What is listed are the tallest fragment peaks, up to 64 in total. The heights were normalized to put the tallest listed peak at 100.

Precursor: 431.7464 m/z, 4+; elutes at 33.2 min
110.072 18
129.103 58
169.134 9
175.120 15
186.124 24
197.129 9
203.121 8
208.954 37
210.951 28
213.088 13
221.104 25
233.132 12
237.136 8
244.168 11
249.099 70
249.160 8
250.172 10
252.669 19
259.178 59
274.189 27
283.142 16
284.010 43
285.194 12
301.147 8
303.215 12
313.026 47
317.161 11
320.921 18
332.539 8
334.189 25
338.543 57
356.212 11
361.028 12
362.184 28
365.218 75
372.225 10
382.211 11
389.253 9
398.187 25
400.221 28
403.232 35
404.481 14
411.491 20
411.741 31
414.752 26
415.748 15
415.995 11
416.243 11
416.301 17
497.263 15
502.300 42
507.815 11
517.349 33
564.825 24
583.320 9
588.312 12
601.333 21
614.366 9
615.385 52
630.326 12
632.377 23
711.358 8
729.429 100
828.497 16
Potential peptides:
* M(ox)LHVVDGKVPDTLRK | high
Molecular formula: C75H130N22O22S
Calculated monoisotopic mass: 1722.9451 Da
Backbone bonds with an ion: 10 of 14
From protein: Ubiquitin carboxyl-terminal hydrolase 32 (USP32, Q8NFA0)
Taxon: Homo sapiens
Peak assignments: 110.072 = imm H; 129.103 = y1-H2O; 197.129 = b2-CH4SO; 233.132 = a2; 250.172 = y4-H2O++; 259.178 = y4++; 285.194 = int(GKV); 303.215 = y2; 334.189 = b3-CH4SO; 338.543 = y9+++; 356.212 = y6-H2O++; 365.218 = y6++; 398.187 = b3; 400.221 = int(VDGK); 414.752 = y7++; 415.748 = precursor-CH4SO++++; 415.995 = precursor-CH4SO++++ isotope; 416.243 = precursor-CH4SO++++ 2nd isotope; 416.301 = y3; 517.349 = y4; 564.825 = y10++; 583.320 = int(PDTLR); 614.366 = y11++; 632.377 = y5; 711.358 = b6; 729.429 = y6; 828.497 = y7

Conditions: The sample was taken from Homo sapiens. Proteins were cut into peptides with trypsin. The technique used to fragment the peptides was HCD.